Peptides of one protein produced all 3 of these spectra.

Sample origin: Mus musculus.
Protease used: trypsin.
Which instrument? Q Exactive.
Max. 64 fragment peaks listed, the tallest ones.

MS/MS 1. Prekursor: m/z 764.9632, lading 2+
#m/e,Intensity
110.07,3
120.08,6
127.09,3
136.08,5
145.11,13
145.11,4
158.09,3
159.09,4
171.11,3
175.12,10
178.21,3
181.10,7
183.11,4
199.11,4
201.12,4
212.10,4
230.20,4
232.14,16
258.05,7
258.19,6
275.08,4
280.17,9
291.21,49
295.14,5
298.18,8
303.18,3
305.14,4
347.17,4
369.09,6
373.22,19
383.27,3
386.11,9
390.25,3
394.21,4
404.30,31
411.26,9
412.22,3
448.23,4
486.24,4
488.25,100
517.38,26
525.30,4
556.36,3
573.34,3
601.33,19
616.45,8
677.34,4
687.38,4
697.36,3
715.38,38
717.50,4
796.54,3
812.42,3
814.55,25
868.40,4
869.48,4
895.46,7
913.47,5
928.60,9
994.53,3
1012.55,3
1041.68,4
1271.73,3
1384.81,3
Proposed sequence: [iTRAQ4plex]-LDDINPTVLIK[iTRAQ4plex] (confidence 99%)
Ions assigned: 291.21 (y1) | 404.30 (y2) | 517.38 (y3) | 616.45 (y4) | 717.50 (y5) | 814.55 (y6) | 928.60 (y7) | 1041.68 (y8) | 1271.73 (y10) | 258.19 (b1) | 373.22 (b2) | 488.25 (b3) | 601.33 (b4) | 715.38 (b5) | 812.42 (b6) | 913.47 (b7) | 1012.55 (b8) | 796.54 (y6-H2O) | 697.36 (b5-H2O) | 895.46 (b7-H2O) | 994.53 (b8-H2O) | 230.20 (a1) | 573.34 (a4) | 687.38 (a5) | 171.11 (PT-CO internal) | 181.10 (PT-H2O internal) | 183.11 (TV-H2O internal) | 199.11 (PT internal) | 201.12 (TV internal) | 212.10 (NP internal) | 280.17 (PTV-H2O internal) | 298.18 (PTV internal) | 411.26 (PTVL internal) | 412.22 (NPTV internal) | 145.11 (intact tag)

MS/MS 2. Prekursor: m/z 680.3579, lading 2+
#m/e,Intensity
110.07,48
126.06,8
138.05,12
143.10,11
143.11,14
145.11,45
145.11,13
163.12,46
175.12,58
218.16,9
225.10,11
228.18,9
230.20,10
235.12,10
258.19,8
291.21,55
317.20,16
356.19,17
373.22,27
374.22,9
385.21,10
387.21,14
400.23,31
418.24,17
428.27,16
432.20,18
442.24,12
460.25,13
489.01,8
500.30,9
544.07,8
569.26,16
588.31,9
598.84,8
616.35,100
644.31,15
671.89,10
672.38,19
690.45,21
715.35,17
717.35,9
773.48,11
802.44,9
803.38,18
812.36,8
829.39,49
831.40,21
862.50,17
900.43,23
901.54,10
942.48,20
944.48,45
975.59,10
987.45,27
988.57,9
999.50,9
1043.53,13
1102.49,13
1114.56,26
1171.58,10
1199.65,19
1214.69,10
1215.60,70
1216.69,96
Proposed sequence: [iTRAQ4plex]-TATINASASHSR (confidence 99%)
Ions assigned: 175.12 (y1) | 644.31 (y6) | 715.35 (y7) | 829.39 (y8) | 942.48 (y9) | 1043.53 (y10) | 1114.56 (y11) | 317.20 (b2) | 418.24 (b3) | 812.36 (y8-NH3) | 400.23 (b3-H2O) | 944.48 (b9-NH3) | 218.16 (a1) | 110.07 (immonium H) | 145.11 (intact tag)

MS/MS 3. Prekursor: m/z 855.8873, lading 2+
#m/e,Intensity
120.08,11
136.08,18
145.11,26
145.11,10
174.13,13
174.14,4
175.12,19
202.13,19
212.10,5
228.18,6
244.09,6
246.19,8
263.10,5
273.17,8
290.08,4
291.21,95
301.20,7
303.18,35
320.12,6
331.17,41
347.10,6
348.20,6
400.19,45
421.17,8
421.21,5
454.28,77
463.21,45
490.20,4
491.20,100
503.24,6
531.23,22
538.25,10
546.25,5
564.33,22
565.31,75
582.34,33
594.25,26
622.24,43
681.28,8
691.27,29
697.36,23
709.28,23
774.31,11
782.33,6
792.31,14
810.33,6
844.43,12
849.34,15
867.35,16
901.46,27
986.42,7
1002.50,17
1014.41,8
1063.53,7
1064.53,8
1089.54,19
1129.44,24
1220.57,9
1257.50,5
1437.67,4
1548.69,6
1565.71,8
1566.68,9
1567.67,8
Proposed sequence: [iTRAQ4plex]-GEC[Carbamidomethyl]MSTGFDQYK[iTRAQ4plex] (confidence 99%)
Ions assigned: 291.21 (y1) | 454.28 (y2) | 582.34 (y3) | 697.36 (y4) | 844.43 (y5) | 901.46 (y6) | 1002.50 (y7) | 1089.54 (y8) | 1220.57 (y9) | 202.13 (b1) | 331.17 (b2) | 491.20 (b3) | 622.24 (b4) | 709.28 (b5) | 810.33 (b6) | 867.35 (b7) | 1014.41 (b8) | 1129.44 (b9) | 1257.50 (b10) | 564.33 (y3-H2O) | 565.31 (y3-NH3) | 691.27 (b5-H2O) | 792.31 (b6-H2O) | 849.34 (b7-H2O) | 303.18 (a2) | 463.21 (a3) | 594.25 (a4) | 681.28 (a5) | 782.33 (a6) | 986.42 (a8) | 244.09 (DQ internal) | 263.10 (FD internal) | 290.08 (EC[Carbamidomethyl] internal) | 320.12 (GFD internal) | 421.17 (TGFD internal) | 120.08 (immonium F) | 136.08 (immonium Y) | 145.11 (intact tag)

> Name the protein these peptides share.
Prostaglandin G/H synthase 2 (Ptgs2, Q05769).

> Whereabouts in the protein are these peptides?
GECMSTGFDQYK (30-41), TATINASASHSR (576-587), LDDINPTVLIK (588-598).

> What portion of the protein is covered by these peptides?
35 of 604 residues (6%).